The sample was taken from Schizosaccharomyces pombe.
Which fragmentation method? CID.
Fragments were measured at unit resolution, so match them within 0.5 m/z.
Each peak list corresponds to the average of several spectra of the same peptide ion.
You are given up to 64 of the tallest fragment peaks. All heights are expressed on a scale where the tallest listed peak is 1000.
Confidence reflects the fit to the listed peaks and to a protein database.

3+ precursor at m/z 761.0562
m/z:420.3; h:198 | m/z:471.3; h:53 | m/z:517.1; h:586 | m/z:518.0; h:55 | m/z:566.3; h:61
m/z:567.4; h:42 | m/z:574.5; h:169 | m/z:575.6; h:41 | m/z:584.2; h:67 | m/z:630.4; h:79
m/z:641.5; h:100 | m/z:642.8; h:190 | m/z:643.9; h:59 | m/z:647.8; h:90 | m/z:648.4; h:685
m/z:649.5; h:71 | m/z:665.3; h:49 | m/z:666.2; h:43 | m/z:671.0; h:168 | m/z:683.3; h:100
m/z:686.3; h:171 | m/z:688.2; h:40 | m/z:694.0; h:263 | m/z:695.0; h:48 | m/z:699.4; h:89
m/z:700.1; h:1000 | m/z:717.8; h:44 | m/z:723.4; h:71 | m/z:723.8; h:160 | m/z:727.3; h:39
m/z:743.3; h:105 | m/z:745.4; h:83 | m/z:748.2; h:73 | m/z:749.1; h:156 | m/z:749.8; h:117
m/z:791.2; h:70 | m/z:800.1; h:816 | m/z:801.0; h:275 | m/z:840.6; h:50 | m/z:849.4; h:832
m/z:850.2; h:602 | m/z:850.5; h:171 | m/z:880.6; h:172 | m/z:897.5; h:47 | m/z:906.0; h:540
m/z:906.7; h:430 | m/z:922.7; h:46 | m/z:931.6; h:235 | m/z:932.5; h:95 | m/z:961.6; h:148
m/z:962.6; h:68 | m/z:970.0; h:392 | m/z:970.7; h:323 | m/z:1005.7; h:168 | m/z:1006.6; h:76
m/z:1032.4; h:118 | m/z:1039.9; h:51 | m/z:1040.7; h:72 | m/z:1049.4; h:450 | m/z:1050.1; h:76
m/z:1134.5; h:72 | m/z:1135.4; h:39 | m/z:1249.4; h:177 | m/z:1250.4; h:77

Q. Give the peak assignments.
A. 420.3 [y3] | 648.4 [y5] | 745.4 [y6] | 1032.4 [y8] | 517.1 [y8 2+] | 574.5 [y9 2+] | 642.8 [y10 2+] | 699.4 [y11 2+] | 800.1 [y13 2+] | 849.4 [y14 2+] | 906.0 [y15 2+] | 970.0 [y16 2+] | 1005.7 [y17 2+] | 671.0 [y17 3+] | 1049.4 [y18 2+] | 723.8 [y19 3+] | 471.3 [b5] | 683.3 [b7] | 1134.5 [b11] | 931.6 [b17 2+] | 630.4 [y5-H2O] | 566.3 [b6-H2O] | 649.5 [y5 iso1] | 1135.4 [b11 iso1]

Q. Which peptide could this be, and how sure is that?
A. LASAQLVSNLHDMRPLDMNR, 0.99

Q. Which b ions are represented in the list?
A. b5, b7, b11 and b17.